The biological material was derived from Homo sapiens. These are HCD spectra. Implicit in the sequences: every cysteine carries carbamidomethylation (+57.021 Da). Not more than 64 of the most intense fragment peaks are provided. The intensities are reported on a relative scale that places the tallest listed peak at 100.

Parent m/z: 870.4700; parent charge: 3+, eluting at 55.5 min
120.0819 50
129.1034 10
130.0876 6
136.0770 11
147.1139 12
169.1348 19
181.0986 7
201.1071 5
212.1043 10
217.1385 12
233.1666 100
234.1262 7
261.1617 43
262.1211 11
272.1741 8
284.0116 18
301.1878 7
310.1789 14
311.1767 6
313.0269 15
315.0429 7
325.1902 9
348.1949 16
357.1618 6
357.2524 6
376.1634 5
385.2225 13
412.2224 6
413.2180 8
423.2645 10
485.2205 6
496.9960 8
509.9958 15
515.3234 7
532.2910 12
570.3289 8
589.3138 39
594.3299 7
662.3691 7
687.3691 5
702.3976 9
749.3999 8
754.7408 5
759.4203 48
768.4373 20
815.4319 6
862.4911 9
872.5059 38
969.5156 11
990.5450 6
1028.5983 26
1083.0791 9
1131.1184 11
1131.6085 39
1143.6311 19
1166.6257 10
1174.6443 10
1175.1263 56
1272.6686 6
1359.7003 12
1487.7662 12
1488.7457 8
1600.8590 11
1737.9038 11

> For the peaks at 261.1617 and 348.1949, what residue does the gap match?
The gap amounts to 87.0332; the matching residue is serine (S) at residue mass 87.0320.

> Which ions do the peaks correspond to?
y2 at 272.1741; y4 at 532.2910; y5 at 589.3138; y6 at 702.3976; y7 at 759.4203; y8 at 872.5059; y10 at 1028.5983; y11 at 1143.6311; y12 at 1272.6686; y13 at 1359.7003; y14 at 1487.7662; y15 at 1600.8590; y18²⁺ at 969.5156; y20²⁺ at 1083.0791; y21²⁺ at 1131.6085; y21³⁺ at 754.7408; y22²⁺ at 1175.1263; b2 at 261.1617; b3 at 348.1949; b16 at 1737.9038; a2 at 233.1666; internal-PN at 212.1043; internal-PNI at 325.1902; internal-ISPN at 412.2224; internal-PNITVH at 662.3691; Imm-F at 120.0819; Imm-Y at 136.0770

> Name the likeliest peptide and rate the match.
FISPNITVHLQSEN(deam)GVLGLGPYPR
Confidence: high, 99%
Also possible: none close